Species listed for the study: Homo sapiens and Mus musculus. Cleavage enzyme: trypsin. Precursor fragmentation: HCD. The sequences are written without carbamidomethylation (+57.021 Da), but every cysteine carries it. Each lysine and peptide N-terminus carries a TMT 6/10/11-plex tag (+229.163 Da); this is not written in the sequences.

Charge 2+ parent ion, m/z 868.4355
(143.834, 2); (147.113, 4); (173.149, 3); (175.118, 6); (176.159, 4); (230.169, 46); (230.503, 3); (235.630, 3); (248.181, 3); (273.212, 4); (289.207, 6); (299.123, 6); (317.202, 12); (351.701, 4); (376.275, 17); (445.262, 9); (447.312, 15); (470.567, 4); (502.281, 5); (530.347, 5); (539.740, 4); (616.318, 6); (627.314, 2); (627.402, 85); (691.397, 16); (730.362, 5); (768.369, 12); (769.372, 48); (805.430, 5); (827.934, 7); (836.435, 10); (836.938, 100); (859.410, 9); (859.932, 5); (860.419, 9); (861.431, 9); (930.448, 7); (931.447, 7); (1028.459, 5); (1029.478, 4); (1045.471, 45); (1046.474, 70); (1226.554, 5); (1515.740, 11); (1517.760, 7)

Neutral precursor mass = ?
By the relation M = (m/z − 1.00728) × 2, M is 1734.856 Da.

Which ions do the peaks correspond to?
y1 at 376.28, y2 at 447.31, y4 at 691.40, b1 at 317.20, b2 at 445.26, b3 at 502.28, b5 at 616.32, b6 at 730.36, b7 at 859.41, b8 at 930.45, b9 at 1045.47, y3-CH4SO at 530.35, y4-CH4SO at 627.40, b9-NH3 at 1028.46, a1 at 289.21, parent-CH4SO 2+ at 836.44, parent-NH3 2+ at 859.93, whole tag at 230.17, b7 isotope at 860.42, b8 isotope at 931.45

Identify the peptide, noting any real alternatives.
SQGGGNEADPM[Oxidation]AK
Conf.: confident, 99%

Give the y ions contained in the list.
y1, y2 and y4.

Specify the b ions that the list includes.
b1, b2, b3, b5, b6, b7, b8 and b9.